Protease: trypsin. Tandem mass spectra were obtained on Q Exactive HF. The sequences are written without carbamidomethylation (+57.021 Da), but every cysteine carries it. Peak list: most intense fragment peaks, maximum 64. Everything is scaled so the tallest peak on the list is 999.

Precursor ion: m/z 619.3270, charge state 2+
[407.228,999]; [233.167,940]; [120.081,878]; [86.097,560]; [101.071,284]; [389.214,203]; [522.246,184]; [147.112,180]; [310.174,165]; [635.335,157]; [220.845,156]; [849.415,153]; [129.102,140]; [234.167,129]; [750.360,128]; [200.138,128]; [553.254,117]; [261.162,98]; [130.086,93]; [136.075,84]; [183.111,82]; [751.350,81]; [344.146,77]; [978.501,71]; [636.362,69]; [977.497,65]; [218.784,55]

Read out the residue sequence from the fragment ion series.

The precursor ion (m/z 619.3270, charge 2+) has a neutral mass of 1236.639 Da.

y fragments, read from the C-terminus, starting with one water and one proton (19.018):
y1 147.112: +128.094 = K
y2 310.174: +163.062 = Y
y3 407.228: +97.054 = P
y4 522.246: +115.018 = D
y5 635.335: +113.089 = L/I
y6 750.360: +115.025 = D
y7 849.415: +99.055 = V
Beyond the last y ion, up to the whole peptide (MH+): 388.23 = a gap (residues unknown)

b ions: N-terminus first, starting mass one proton (1.007):
b2 261.162: +260.155 = tentatively F + L/I, order unknown
b3 389.214: +128.052 = Q

That gives <260.155>QVDLDPYK; these steps do not settle the rest. Each L may be isoleucine.

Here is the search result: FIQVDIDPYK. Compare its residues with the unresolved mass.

260.155 = FI (calculated 260.152)
Its calculated mass is 1236.639 Da, and the precursor gives 1236.639.

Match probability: 99%
Peak identities:
86.097,imm(L/I)
101.071,imm(Q)
120.081,imm(F)
129.102,y1-18
130.086,y1-17
136.075,imm(Y)
147.112,y1
233.167,a2
261.162,b2
310.174,y2
344.146,internal DID
389.214,b3
407.228,y3
522.246,y4
635.335,y5
750.360,y6
849.415,y7
977.497,y8
978.501,y8 13C